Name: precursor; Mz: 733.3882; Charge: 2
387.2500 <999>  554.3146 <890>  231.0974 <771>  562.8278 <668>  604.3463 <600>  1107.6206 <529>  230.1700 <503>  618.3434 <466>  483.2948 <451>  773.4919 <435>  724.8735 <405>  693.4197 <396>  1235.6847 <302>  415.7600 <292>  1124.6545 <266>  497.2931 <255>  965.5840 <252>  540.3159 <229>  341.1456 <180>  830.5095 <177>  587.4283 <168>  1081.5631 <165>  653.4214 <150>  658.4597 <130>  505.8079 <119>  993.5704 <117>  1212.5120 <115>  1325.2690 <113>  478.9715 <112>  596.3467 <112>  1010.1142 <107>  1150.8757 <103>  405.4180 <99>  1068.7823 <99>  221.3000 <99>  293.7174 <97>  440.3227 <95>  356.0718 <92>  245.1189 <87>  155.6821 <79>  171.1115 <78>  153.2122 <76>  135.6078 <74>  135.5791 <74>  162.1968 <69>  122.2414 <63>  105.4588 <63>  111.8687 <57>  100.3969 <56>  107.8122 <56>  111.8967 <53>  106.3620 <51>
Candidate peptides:
* (tmt)-K(tmt)ADGYNQPD	0.99
Calculated mass: 1464.7615 Da
Intensity explained: 49%
Residues the ladder does not order: P8-D9
Assignments: cleaved tag 230.1700 | y2 231.0974 | y3-H2O 341.1456 | b4++ 415.7600 | b5++ 497.2931 | b6++ 554.3146 | b1 587.4283 | b7++ 618.3434 | b2 658.4597 | p-NH3++ 724.8735 | b3 773.4919 | b4 830.5095 | a5 965.5840 | b5 993.5704 | b6 1107.6206 | b7 1235.6847

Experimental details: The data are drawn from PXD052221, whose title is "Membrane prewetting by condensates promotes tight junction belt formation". The biological material was derived from Canis lupus familiaris. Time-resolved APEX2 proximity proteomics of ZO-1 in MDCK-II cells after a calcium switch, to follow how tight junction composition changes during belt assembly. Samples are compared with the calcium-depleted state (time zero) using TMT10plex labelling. Recorded for this sample: strain: MDCK-II. Cleaved with trypsin. The measurements were made on Orbitrap Fusion Lumos.